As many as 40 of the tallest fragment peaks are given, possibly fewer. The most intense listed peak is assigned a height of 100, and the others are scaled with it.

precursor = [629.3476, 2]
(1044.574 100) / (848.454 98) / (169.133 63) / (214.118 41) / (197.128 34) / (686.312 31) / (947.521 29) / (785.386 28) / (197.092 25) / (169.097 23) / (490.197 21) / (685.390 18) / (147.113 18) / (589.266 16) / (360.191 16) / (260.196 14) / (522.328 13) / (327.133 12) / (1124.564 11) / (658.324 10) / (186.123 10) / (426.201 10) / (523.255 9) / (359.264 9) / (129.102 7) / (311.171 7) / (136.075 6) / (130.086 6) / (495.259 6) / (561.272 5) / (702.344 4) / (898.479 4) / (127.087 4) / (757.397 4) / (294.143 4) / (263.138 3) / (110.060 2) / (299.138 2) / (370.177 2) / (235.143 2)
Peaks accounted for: 147.113 y1 +K, 260.196 y2 +I, 359.264 y3 +V, 522.328 y4 +Y, 685.390 y5 +Y, 848.454 y6 +Y, 947.521 y7 +V, 1044.574 y8 +P, 214.118 b2 +VN, 311.171 b3 +P, 129.102 y1-H2O, 130.086 y1-NH3, 197.092 b2-NH3, 294.143 b3-NH3, 186.123 a2, 169.133 int PV-CO, 197.128 int PV, 235.143 int VY-CO, 263.138 int VY, 299.138 int YY-CO, 327.133 int YY, 360.191 int PVY, 426.201 int VYY, 490.197 int YYY, 523.255 int PVYY, 589.266 int VYYY, 686.312 int PVYYY, 785.386 int PVYYYV, 136.075 imm. Y
Top candidate: VNPVYYYVIK (99%)
Molecular formula: C63H92N12O15; Theoretical neutral mass: 1256.6805 Da; Error: +0.1 ppm; Cleavages seen: 8 of 9; Protein's organism: Flavobacterium johnsoniae; Observed mass: 1256.681 Da; Order not fixed by the main ion series: V1-N2

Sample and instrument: Source species: Flavobacterium johnsoniae. The sample: strain: CJ1827 (streptomycin-resistant derivative of ATCC 17061); material: cell lysate; medium: Casitone Yeast Extract (CYE); extract: anti-GFP co-immunoprecipitation after DSSO cross-linking. The protease used was trypsin. Data acquired on Q Exactive Plus. Charge deconvolution was applied to those fragments whose charge was readable.